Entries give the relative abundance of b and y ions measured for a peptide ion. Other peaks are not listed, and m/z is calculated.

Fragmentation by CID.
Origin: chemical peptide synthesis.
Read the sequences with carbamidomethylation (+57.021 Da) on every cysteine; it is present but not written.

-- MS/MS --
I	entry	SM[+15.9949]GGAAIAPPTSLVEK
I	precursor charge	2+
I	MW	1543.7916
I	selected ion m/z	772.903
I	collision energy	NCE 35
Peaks
235.075 = 3 [b2]
276.155 = 7 [y2]
292.096 = 4 [b3]
349.118 = 5 [b4]
375.224 = 17 [y3]
420.155 = 31 [b5]
471.269 = 2 [y9++]
488.308 = 12 [y4]
491.192 = 61 [b6]
563.329 = 7 [y11++]
575.340 = 16 [y5]
604.276 = 229 [b7]
627.359 = 3 [y13++]
675.313 = 360 [b8]
676.388 = 86 [y6]
729.387 = 2 [y15++]
870.493 = 1000 [y8]
941.530 = 757 [y9]
970.466 = 7 [b11]
1054.614 = 235 [y10]
1057.498 = 5 [b12]
1125.651 = 135 [y11]
1170.582 = 18 [b13]
1196.688 = 19 [y12]
1253.710 = 6 [y13]
1269.651 = 18 [b14]
1310.731 = 27 [y14]
1398.693 = 15 [b15]

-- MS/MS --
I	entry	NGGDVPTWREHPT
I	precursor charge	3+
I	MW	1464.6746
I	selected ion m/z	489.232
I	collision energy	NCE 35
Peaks
172.072 = 69 [b2]
217.118 = 50 [y2]
229.093 = 26 [b3]
242.114 = 1 [y4++]
320.164 = 9 [y5++]
344.120 = 58 [b4]
354.177 = 3 [y3]
413.204 = 26 [y6++]
443.188 = 35 [b5]
463.728 = 196 [y7++]
483.220 = 478 [y4]
512.254 = 1000 [y8++]
540.241 = 7 [b6]
556.760 = 6 [b10++]
561.788 = 414 [y9++]
619.302 = 261 [y10++]
625.289 = 58 [b11++]
639.321 = 60 [y5]
641.289 = 10 [b7]
647.812 = 599 [y11++]
676.323 = 441 [y12++]
825.400 = 1 [y6]
827.368 = 1 [b8]
1023.501 = 1 [y8]
1237.596 = 1 [y10]

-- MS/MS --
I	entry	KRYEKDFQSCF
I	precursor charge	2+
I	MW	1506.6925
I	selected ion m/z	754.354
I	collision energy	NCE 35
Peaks
285.203 = 65 [b2]
326.117 = 170 [y2]
413.149 = 224 [y3]
448.267 = 34 [b3]
466.203 = 24 [y7++]
484.253 = 40 [b7++]
530.724 = 56 [y8++]
541.208 = 73 [y4]
548.283 = 203 [b8++]
577.309 = 306 [b4]
591.799 = 274 [b9++]
612.255 = 13 [y9++]
671.814 = 761 [b10++]
688.276 = 301 [y5]
690.306 = 530 [y10++]
705.404 = 533 [b5]
803.303 = 101 [y6]
820.431 = 1000 [b6]
931.398 = 190 [y7]
967.500 = 260 [b7]
1060.440 = 47 [y8]
1095.558 = 554 [b8]
1182.590 = 113 [b9]
1223.504 = 108 [y9]
1379.605 = 13 [y10]

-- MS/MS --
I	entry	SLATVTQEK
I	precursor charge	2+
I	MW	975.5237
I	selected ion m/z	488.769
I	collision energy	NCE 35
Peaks
147.113 = 9 [y1]
201.123 = 382 [b2]
253.134 = 2 [y4++]
272.160 = 167 [b3]
276.155 = 33 [y2]
302.669 = 3 [y5++]
353.193 = 3 [y6++]
373.208 = 120 [b4]
388.711 = 128 [y7++]
404.214 = 88 [y3]
445.253 = 19 [y8++]
472.277 = 111 [b5]
505.262 = 407 [y4]
573.324 = 42 [b6]
604.330 = 253 [y5]
701.383 = 21 [b7]
705.378 = 422 [y6]
776.415 = 1000 [y7]
830.425 = 29 [b8]
889.499 = 1 [y8]

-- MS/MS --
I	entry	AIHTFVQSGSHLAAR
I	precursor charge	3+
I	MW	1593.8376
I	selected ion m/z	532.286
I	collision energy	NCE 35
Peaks
159.100 = 1 [y3++]
175.119 = 19 [y1]
185.128 = 9 [b2]
212.121 = 2 [b4++]
246.156 = 9 [y2]
284.172 = 32 [y5++]
317.193 = 48 [y3]
322.187 = 78 [b3]
327.688 = 13 [y6++]
356.198 = 22 [y7++]
399.714 = 47 [y8++]
423.235 = 35 [b4]
430.277 = 65 [y4]
442.735 = 4 [b8++]
463.744 = 24 [y9++]
471.246 = 1000 [b9++]
513.278 = 105 [y10++]
514.762 = 82 [b10++]
567.336 = 37 [y5]
570.303 = 20 [b5]
583.291 = 33 [b11++]
586.812 = 97 [y11++]
637.336 = 243 [y12++]
639.833 = 21 [b12++]
654.368 = 19 [y6]
669.372 = 23 [b6]
675.352 = 17 [b13++]
705.865 = 181 [y13++]
710.870 = 17 [b14++]
711.390 = 50 [y7]
762.408 = 7 [y14++]
797.430 = 25 [b7]
798.422 = 77 [y8]
884.462 = 5 [b8]
926.480 = 19 [y9]
941.484 = 1 [b9]
1025.549 = 6 [y10]
1028.516 = 7 [b10]
1165.575 = 1 [b11]
1172.617 = 4 [y11]
1273.665 = 1 [y12]

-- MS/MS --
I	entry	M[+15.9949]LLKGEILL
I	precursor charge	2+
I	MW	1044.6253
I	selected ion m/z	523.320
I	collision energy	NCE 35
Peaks
245.186 = 128 [y2]
261.127 = 45 [b2]
280.167 = 6 [b5++]
358.270 = 13 [y3]
374.211 = 51 [b3]
393.260 = 10 [y7++]
401.231 = 119 [b7++]
457.773 = 1000 [b8++]
487.313 = 10 [y4]
502.306 = 27 [b4]
544.334 = 14 [y5]
559.327 = 4 [b5]
672.429 = 32 [y6]
688.370 = 48 [b6]
785.513 = 74 [y7]
801.454 = 541 [b7]
898.597 = 11 [y8]
914.538 = 284 [b8]

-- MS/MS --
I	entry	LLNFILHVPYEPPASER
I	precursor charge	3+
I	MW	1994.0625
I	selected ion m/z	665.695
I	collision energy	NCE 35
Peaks
196.100 = 1 [y3++]
227.175 = 53 [b2]
280.145 = 60 [y5++]
304.162 = 6 [y2]
328.672 = 706 [y6++]
341.218 = 35 [b3]
391.194 = 30 [y3]
393.193 = 10 [y7++]
426.261 = 11 [b7++]
462.231 = 61 [y4]
474.725 = 9 [y8++]
475.795 = 22 [b8++]
488.287 = 49 [b4]
523.251 = 172 [y9++]
524.321 = 179 [b9++]
559.283 = 234 [y5]
572.785 = 39 [y10++]
601.371 = 47 [b5]
605.853 = 72 [b10++]
641.315 = 66 [y11++]
656.336 = 562 [y6]
697.857 = 162 [y12++]
714.455 = 23 [b6]
718.900 = 140 [b12++]
754.399 = 174 [y13++]
767.427 = 17 [b13++]
785.379 = 73 [y7]
802.945 = 9 [b14++]
827.933 = 193 [y14++]
846.461 = 5 [b15++]
851.514 = 45 [b7]
884.954 = 1000 [y15++]
910.983 = 2 [b16++]
948.442 = 49 [y8]
950.582 = 180 [b8]
1045.495 = 98 [y9]
1047.635 = 17 [b9]
1144.563 = 8 [y10]
1210.698 = 33 [b10]
1281.622 = 2 [y11]
1339.741 = 177 [b11]
1394.706 = 1 [y12]
1436.794 = 1 [b12]